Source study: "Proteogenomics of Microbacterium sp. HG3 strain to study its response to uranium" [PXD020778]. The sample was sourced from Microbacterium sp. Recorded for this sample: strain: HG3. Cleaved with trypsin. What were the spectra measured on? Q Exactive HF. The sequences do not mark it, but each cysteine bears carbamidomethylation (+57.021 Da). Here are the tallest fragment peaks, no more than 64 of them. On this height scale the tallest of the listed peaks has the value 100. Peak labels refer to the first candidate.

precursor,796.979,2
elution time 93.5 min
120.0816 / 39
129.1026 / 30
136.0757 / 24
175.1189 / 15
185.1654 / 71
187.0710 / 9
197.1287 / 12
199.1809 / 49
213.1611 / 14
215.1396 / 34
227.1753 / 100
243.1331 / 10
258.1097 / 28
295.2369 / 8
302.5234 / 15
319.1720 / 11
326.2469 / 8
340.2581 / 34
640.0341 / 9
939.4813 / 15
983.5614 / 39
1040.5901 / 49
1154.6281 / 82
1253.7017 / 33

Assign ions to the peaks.
175.1189 (y1 +R), 319.1720 (y3 +GS), 983.5614 (y9), 1040.5901 (y10 +G), 1154.6281 (y11 +N), 1253.7017 (y12 +V), 227.1753 (b2 +IL), 340.2581 (b3 +L), 199.1809 (a2), 185.1654 (LV-CO internal), 213.1611 (LV internal)

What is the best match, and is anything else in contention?
1. ILLVNGPNLNLLGSR [very high, 99%]